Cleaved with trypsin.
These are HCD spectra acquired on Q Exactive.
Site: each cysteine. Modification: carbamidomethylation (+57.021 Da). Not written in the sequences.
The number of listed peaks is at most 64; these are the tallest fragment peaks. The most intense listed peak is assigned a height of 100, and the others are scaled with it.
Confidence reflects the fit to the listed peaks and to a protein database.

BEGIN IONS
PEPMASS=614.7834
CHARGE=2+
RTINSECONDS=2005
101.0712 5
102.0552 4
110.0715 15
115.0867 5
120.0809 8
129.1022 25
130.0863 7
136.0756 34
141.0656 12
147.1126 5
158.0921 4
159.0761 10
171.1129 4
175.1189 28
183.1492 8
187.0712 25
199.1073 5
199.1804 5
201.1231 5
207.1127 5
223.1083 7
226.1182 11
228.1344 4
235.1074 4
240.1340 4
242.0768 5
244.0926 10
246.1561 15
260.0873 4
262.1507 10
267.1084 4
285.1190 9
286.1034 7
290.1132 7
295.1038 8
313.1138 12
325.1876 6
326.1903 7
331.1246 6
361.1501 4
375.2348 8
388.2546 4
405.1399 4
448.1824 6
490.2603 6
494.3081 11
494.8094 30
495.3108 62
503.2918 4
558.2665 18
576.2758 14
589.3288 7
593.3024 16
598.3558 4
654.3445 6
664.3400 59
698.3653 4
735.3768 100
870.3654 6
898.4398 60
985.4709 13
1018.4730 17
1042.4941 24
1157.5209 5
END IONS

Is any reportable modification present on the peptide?
Yes, list dioxidation on W8.

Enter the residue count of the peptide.
Residue count: 11.

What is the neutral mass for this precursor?
1227.552 Da, from (m/z − 1.00728) × 2.

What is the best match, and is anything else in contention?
{"ADGSYAAW[+31.9898]LSR": "fairly high, 90%"}

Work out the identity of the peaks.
{"imm. Y": 136.0756, "y1-NH3": 158.0921, "a2": 159.0761, "y1": 175.1189, "b2": 187.0712, "int LS": 201.1231, "int YA-CO": 207.1127, "int YA": 235.1074, "int DGS-H2O": 242.0768, "b3": 244.0926, "int DGS": 260.0873, "y2": 262.1507, "int AW[+31.9898]": 290.1132, "b4-H2O": 313.1138, "b4": 331.1246, "int AAW[+31.9898]": 361.1501, "y3": 375.2348, "y4-NH3": 576.2758, "y4": 593.3024, "y5": 664.3400, "y6": 735.3768, "y7": 898.4398, "y8": 985.4709, "y9": 1042.4941, "y10": 1157.5209}

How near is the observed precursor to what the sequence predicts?
That is an error of +0.2 ppm, since the calculated m/z is 614.7833.

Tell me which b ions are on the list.
b2, b3 and b4.

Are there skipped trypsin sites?
No missed sites.